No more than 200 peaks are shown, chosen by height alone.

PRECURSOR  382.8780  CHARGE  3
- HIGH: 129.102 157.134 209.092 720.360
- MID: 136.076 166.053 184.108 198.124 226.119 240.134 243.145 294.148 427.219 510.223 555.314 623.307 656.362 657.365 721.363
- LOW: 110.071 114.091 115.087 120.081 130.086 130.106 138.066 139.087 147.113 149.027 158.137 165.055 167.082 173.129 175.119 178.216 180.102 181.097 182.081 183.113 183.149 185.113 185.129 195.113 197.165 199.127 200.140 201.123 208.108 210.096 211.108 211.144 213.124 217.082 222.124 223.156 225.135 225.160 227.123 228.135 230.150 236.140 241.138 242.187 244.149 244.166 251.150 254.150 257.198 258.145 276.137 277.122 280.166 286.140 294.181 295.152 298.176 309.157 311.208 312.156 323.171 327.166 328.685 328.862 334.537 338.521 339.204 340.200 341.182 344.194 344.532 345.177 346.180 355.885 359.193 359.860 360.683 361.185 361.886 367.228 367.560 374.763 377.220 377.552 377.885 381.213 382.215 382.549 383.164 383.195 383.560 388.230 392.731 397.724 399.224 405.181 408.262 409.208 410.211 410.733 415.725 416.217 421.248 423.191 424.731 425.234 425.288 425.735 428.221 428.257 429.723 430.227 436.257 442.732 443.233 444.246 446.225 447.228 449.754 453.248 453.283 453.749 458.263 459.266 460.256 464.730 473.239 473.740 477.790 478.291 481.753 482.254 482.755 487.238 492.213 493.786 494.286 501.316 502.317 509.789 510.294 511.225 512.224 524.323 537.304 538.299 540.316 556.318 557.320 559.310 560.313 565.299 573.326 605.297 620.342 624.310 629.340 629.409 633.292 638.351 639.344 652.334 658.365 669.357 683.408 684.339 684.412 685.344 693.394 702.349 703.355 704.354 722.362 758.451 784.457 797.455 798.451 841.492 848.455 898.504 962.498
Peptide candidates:
* AINKPLSEKM(ox) (firm)
Modified residues: oxidation on M10
Calculated mass: 1145.6114 Da
Precursor mass error: +0.6 ppm
Bonds covered: 9 of 9
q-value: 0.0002
Source protein: Cytochrome P450 1A2 (CYP1A2, P05177)
Position in protein: 439-448
Organism: Homo sapiens
Observed mass: 1145.612 Da
Order taken from the database: none
Ions assigned:
  166.05 y1
  294.15 y2
  423.19 y3
  510.22 y4
  623.31 y5
  312.16 y5 2+
  720.36 y6
  360.68 y6 2+
  848.46 y7
  424.73 y7 2+
  962.50 y8
  481.75 y8 2+
  538.30 y9 2+
  185.13 b2
  524.32 b5
  230.15 y2-CH4SO
  276.14 y2-H2O
  277.12 y2-NH3
  359.19 y3-CH4SO
  405.18 y3-H2O
  446.23 y4-CH4SO
  492.21 y4-H2O
  559.31 y5-CH4SO
  605.30 y5-H2O
  656.36 y6-CH4SO
  702.35 y6-H2O
  328.69 y6-CH4SO 2+
  784.46 y7-CH4SO
  392.73 y7-CH4SO 2+
  415.73 y7-H2O 2+
  416.22 y7-NH3 2+
  898.50 y8-CH4SO
  449.75 y8-CH4SO 2+
  473.24 y8-NH3 2+
  254.15 b5-NH3 2+
  157.13 a2
  280.17 int PLS-H2O
  298.18 int PLS
  327.17 int SEK-H2O
  340.20 int NKP
  345.18 int SEK
  427.22 int PLSE
  453.28 int INKP
  458.26 int LSEK
  555.31 int PLSEK
  158.14 a2 isotope
  295.15 y2 isotope
  346.18 int SEK isotope
  361.19 y6 2+ isotope
  425.23 y7 2+ isotope
  425.74 y7 2+ 2nd isotope
  428.22 int PLSE isotope
  447.23 y4-CH4SO isotope
  459.27 int LSEK isotope
  473.74 y8-NH3 2+ isotope
  482.25 y8 2+ isotope
  482.76 y8 2+ 2nd isotope
  511.23 y4 isotope
  512.22 y4 2nd isotope
  556.32 int PLSEK isotope
  557.32 int PLSEK 2nd isotope
  560.31 y5-CH4SO isotope
  624.31 y5 isotope
  657.37 y6-CH4SO isotope
  658.37 y6-CH4SO 2nd isotope
  703.36 y6-H2O isotope
  704.35 y6-H2O 2nd isotope
  721.36 y6 isotope
  722.36 y6 2nd isotope

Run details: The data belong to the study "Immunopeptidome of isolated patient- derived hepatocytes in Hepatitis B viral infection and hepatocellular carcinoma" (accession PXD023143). The material is from Homo sapiens. The peptides went into the measurement without being digested by a protease. Tandem mass spectra were obtained on Orbitrap Fusion Lumos by means of HCD fragmentation.